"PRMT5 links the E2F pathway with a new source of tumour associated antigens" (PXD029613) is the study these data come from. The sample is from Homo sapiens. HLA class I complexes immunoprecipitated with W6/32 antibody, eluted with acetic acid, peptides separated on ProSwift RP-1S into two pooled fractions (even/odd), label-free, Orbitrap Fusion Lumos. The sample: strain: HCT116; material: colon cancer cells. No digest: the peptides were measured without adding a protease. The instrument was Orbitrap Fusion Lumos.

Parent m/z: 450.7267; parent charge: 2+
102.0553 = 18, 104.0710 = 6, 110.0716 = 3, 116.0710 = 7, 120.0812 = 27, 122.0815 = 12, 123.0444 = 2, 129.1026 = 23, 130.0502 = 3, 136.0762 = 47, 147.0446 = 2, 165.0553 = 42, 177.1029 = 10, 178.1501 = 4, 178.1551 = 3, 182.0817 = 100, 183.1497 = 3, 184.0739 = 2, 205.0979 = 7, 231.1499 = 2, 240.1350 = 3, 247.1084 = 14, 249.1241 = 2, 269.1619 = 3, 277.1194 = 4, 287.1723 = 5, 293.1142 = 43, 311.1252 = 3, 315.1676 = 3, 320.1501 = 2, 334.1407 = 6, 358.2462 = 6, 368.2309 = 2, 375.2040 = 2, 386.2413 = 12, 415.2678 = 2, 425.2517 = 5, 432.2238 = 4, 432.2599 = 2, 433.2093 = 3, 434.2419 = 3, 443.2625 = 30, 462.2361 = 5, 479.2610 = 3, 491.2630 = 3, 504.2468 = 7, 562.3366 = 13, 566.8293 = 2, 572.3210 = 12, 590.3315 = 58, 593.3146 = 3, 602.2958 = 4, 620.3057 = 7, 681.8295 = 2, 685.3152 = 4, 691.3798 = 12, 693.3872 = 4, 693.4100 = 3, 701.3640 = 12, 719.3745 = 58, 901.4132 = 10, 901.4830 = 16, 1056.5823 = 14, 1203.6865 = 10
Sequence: KSAVGFEY
Certainty: 0.99
Mods: none
Molecular formula: C42H61N9O13
Monoisotopic mass: 899.4389 Da
Mass error: -0.0 ppm
Share of listed intensity explained: 69%
Cleavages seen: 6 of 7
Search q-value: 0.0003
Organism: Homo sapiens
Order taken from the database: K1-S2
Peaks accounted for:
y1 182.0817
y2 311.1252
y6 685.3152
b3 287.1723
b4 386.2413
b5 443.2625
b6 590.3315
b7 719.3745
y2-H2O 293.1142
b3-H2O 269.1619
b4-H2O 368.2309
b5-H2O 425.2517
b6-H2O 572.3210
b7-H2O 701.3640
a4 358.2462
a5 415.2678
a6 562.3366
a7 691.3798
internal GF-CO 177.1029
internal GF 205.0979
internal FE-CO 249.1241
internal FE 277.1194
internal SAVG 315.1676
internal GFE 334.1407
internal AVGF 375.2040
internal VGFE 433.2093
imm(E) 102.0553
imm(F) 120.0812
imm(Y) 136.0762